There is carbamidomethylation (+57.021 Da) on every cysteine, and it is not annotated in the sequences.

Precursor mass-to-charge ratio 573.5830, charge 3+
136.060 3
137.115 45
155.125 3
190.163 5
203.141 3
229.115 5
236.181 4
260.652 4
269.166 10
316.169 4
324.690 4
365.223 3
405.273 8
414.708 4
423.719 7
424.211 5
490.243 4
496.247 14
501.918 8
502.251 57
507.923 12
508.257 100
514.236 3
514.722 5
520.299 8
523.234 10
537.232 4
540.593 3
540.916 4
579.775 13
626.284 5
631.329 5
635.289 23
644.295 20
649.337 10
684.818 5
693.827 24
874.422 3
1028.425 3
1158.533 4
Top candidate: K[Label:13C(6)15N(2)]VELS[Phospho]ES[Phospho]EEDK[Label:13C(6)15N(2)]GGK[Label:13C(6)15N(2)]
Conf.: high
Modified residues: a heavy SILAC label on K1, phosphorylation on S5, phosphorylation on S7, a heavy SILAC label on K11 and a heavy SILAC label on K14 | Chemical formula: C45[13C]18H109N11[15N]6O33P2 | Calculated monoisotopic mass: 1717.7275 Da | Precursor error: -0.2 ppm | Explained intensity: 24% | Source protein: Serine/arginine repetitive matrix protein 1 (SRRM1, Q8IYB3)
Interpreted peaks: 137.12 = y1-H2O; 155.13 = y1; 203.14 = y4²⁺; 236.18 = b2; 260.65 = y5²⁺; 269.17 = y3; 316.17 = y6-H2O²⁺; 365.22 = b3; 405.27 = y4; 520.30 = y5; 540.92 = prec-H3PO4³⁺; 631.33 = y6-H2O; 649.34 = y6

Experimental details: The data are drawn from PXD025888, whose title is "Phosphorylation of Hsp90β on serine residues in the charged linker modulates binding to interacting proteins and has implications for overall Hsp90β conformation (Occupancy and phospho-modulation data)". Organism of origin: Homo sapiens. Measurements were performed with Orbitrap Fusion as the instrument.